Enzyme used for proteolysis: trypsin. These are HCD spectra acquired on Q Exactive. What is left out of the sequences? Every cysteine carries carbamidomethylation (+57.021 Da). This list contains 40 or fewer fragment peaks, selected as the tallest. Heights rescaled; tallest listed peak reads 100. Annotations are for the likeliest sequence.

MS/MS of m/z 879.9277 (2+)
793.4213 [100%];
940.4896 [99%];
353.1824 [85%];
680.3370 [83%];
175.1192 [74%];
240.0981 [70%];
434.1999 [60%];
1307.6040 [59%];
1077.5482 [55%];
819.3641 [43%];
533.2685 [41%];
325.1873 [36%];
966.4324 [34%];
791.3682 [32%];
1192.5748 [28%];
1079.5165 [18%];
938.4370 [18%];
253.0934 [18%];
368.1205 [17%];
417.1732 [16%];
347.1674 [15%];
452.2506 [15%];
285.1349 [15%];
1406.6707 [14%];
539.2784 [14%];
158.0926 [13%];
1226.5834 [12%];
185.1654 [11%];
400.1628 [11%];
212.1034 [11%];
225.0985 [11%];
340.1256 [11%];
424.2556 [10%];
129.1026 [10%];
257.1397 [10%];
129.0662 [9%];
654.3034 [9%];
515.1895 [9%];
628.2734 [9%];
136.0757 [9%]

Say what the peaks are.
175.1192 y1 +R
347.1674 y3 +GD
434.1999 y4 +S
533.2685 y5 +V
680.3370 y6 +F
793.4213 y7 +L
940.4896 y8 +F
1077.5482 y9 +H
539.2784 y9²⁺
1192.5748 y10 +D
1307.6040 y11 +D
654.3034 y11²⁺
1406.6707 y12 +V
240.0981 b2 +[Gln->pyro-Glu]-QQ
353.1824 b3 +L
452.2506 b4 +V
819.3641 b7 +DDH
966.4324 b8 +F
1079.5165 b9 +L
1226.5834 b10 +F
158.0926 y1-NH3
417.1732 y4-NH3
212.1034 a2
325.1873 a3
424.2556 a4
791.3682 a7
938.4370 a8
225.0985 internal DH-CO
253.0934 internal DH
257.1397 internal HF-CO
285.1349 internal HF
368.1205 internal DDH
400.1628 internal DHF
515.1895 internal DDHF

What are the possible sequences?
[Gln->pyro-Glu]-QQLVDDHFLFVSGDR, probability 99%

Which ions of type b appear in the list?
b2, b3, b4, b7, b8, b9 and b10.

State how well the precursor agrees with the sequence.
A theoretical m/z of 879.9259 puts the error at +2.0 ppm.